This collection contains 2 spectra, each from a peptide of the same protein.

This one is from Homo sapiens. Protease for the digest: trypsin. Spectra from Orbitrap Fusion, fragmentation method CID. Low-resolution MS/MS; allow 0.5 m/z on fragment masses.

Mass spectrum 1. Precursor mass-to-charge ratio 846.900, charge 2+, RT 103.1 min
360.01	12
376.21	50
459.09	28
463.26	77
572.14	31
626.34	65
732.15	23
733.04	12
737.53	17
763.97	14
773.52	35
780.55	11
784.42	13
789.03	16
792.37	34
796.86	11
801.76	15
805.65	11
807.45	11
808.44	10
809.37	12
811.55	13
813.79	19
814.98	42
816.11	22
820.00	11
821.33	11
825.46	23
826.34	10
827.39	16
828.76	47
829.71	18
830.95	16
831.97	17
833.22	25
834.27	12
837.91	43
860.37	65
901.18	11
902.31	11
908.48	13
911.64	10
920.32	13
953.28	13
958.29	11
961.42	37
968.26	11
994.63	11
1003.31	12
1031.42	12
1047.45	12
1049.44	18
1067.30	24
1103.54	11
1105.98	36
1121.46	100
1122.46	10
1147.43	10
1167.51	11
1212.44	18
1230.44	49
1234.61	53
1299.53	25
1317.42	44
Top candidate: DDEVIC(cam)TSFYSK(tmt)
Certainty: high, 99%
Not ruled out: none
Peak labels: 360.01 (b3+) | 376.21 (y1+) | 459.09 (b4+) | 463.26 (y2+) | 572.14 (b5+) | 626.34 (y3+) | 732.15 (b6+) | 733.04 (b6+ isotope) | 773.52 (y4+) | 833.22 (b7+) | 834.27 (b7+ isotope) | 837.91 (p-H2O++) | 860.37 (y5+) | 902.31 (b8-H2O+) | 920.32 (b8+) | 961.42 (y6+) | 1049.44 (b9-H2O+) | 1067.30 (b9+) | 1121.46 (y7+) | 1122.46 (y7+ isotope) | 1212.44 (b10-H2O+) | 1230.44 (b10+) | 1234.61 (y8+) | 1299.53 (b11-H2O+) | 1317.42 (b11+)

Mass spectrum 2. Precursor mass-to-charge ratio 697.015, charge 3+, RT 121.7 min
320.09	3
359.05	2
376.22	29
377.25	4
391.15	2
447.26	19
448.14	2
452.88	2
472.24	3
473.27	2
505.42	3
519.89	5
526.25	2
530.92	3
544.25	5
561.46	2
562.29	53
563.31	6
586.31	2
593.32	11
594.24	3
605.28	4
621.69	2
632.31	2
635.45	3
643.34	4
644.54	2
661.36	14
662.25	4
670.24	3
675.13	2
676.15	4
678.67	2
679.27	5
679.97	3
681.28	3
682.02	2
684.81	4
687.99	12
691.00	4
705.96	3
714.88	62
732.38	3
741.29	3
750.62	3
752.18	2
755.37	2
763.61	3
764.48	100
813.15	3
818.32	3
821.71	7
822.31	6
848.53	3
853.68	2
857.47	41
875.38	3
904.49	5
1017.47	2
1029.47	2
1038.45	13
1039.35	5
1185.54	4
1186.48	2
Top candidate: (tmt)-ELC(cam)ADGYFGDAVDAK(tmt)
Certainty: high, 99%
Not ruled out: none
Peak labels: 376.22 (y1+) | 377.25 (y1+ isotope) | 447.26 (y2+) | 448.14 (y2+ isotope) | 452.88 (y7++) | 472.24 (b2+) | 526.25 (y8++) | 544.25 (y3-H2O+) | 562.29 (y3+) | 563.31 (y3+ isotope) | 593.32 (b8++) | 632.31 (b3+) | 643.34 (y4-H2O+) | 644.54 (y4-H2O+ isotope) | 661.36 (y4+) | 662.25 (y4+ isotope) | 679.27 (b10++) | 714.88 (b11++) | 732.38 (y5+) | 764.48 (b12++) | 818.32 (b5+) | 857.47 (b14++) | 875.38 (b6+) | 904.49 (y7+) | 1038.45 (b7+) | 1039.35 (b7+ isotope) | 1185.54 (b8+) | 1186.48 (b8+ isotope)

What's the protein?
Laminin subunit alpha-2 (LAMA2, P24043).